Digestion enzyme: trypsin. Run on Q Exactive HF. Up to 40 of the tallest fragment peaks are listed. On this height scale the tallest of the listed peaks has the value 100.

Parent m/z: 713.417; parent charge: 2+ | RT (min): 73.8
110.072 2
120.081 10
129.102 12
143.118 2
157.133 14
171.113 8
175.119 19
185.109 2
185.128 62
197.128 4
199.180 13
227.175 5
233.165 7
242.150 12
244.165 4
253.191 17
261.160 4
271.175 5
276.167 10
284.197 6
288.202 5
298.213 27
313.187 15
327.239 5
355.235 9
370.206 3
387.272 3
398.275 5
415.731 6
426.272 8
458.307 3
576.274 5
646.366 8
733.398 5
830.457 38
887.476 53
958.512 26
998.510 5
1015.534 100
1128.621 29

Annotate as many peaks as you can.
143.118: IG-CO internal, 157.133: a2, 171.113: IG internal, 175.119: y1, 185.128: b2, 199.180: II-CO internal, 227.175: II internal, 242.150: IGA internal, 271.175: y2-NH3, 284.197: IIG internal, 288.202: y2, 298.213: b3, 355.235: AIIG internal, 387.272: y3, 415.731: y8++, 458.307: y4, 646.366: y6, 733.398: y7, 830.457: y8, 887.476: y9, 958.512: y10, 998.510: y11-NH3, 1015.534: y11, 1128.621: y12

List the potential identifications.
1. IAIIGAGPSGMAVLR - 0.99